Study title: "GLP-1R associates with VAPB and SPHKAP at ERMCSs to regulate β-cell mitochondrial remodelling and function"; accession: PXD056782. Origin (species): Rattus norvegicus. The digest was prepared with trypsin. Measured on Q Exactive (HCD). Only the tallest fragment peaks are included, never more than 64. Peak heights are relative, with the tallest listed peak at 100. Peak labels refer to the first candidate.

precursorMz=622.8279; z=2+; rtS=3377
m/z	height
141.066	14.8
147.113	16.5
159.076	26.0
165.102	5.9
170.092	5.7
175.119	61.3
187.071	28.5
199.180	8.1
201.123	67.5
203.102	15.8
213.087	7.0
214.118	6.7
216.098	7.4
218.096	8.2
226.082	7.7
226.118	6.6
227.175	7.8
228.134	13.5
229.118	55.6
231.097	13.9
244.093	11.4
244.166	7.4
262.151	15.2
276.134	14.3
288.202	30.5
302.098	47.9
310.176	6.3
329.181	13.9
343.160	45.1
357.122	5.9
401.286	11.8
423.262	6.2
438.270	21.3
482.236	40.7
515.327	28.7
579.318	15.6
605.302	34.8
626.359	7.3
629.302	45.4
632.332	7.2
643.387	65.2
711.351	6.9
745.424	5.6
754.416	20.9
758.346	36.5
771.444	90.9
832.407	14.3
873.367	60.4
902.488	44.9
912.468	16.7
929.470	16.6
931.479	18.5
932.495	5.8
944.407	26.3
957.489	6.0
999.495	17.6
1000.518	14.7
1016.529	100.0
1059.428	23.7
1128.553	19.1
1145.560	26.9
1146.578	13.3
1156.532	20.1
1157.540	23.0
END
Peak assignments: 175.119 [y1 +R], 288.202 [y2 +I], 401.286 [y3 +L], 515.327 [y4 +N], 643.387 [y5 +Q], 771.444 [y6 +Q], 902.488 [y7 +M], 1016.529 [y8 +N], 1145.560 [y9 +E], 229.118 [b2 +VE], 343.160 [b3 +N], 626.359 [y5-17], 754.416 [y6-17], 999.495 [y8-17], 1128.553 [y9-17], 201.123 [a2], 199.180 [internal-LI-28], 216.098 [internal-EN-28], 226.082 [internal-EN-18], 227.175 [internal-LI], 228.134 [internal-NL], 244.093 [internal-EN]
Peptide: VENMQQNLIR 0.90
Mods: none
Bond coverage: 9 of 9
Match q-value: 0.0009
From protein: Box C/D snoRNA protein 1 (Znhit6, F7F2A4)
Protein's organism: Rattus norvegicus
Neutral mass: 1243.641 Da